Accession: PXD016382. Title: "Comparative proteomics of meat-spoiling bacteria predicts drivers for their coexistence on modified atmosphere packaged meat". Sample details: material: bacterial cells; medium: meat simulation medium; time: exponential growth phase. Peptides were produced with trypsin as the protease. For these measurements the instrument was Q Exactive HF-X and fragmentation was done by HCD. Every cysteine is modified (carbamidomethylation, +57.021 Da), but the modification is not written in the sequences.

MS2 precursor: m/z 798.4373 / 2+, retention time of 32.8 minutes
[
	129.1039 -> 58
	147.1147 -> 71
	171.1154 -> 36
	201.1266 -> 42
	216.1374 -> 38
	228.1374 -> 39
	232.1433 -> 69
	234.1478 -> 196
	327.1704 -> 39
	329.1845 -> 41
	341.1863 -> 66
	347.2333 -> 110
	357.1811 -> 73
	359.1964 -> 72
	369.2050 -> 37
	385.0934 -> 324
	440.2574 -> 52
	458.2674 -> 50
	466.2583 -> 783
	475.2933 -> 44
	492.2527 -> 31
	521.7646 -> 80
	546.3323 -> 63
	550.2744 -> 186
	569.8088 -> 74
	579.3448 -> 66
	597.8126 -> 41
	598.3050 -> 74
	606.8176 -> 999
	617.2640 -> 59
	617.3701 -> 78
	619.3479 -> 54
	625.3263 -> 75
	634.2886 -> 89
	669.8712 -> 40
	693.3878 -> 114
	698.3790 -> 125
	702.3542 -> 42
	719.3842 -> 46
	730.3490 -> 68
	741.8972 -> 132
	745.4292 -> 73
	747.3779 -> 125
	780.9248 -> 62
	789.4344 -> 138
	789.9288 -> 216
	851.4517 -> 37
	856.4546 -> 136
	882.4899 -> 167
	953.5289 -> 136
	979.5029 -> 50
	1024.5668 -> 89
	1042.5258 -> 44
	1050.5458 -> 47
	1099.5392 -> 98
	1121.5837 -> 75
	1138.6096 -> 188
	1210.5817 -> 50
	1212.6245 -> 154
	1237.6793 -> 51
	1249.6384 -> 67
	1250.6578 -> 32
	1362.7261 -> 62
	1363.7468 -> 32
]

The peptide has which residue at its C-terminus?
K (lysine).

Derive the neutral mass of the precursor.
By the relation M = (m/z − 1.00728) × 2, M is 1594.860 Da.

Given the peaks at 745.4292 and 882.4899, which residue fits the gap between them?
The two peaks differ by 137.0607; this matches histidine (H), residue mass 137.0589.

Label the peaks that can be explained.
129.1039 y1-H2O, 147.1147 y1, 201.1266 b2, 216.1374 y2-H2O, 234.1478 y2, 329.1845 int QLS, 341.1863 b4-H2O, 347.2333 y3, 359.1964 b4, 440.2574 b5-H2O, 458.2674 b5, 475.2933 y4, 546.3323 y5, 569.8088 y11²⁺, 617.3701 y6, 619.3479 y12²⁺, 625.3263 b13²⁺, 669.8712 y13²⁺, 698.3790 y14²⁺, 741.8972 y15²⁺, 745.4292 y7, 789.4344 p-H2O²⁺, 789.9288 p-NH3²⁺, 851.4517 b9, 882.4899 y8, 953.5289 y9, 979.5029 b10, 1024.5668 y10, 1050.5458 b11, 1121.5837 b12, 1138.6096 y11, 1237.6793 y12, 1249.6384 b13, 1362.7261 b14

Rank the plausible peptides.
LSGTVNAAHQAAQLSK
Certainty: confident

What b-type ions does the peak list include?
b2, b4, b5, b9, b10, b11, b12, b13 and b14.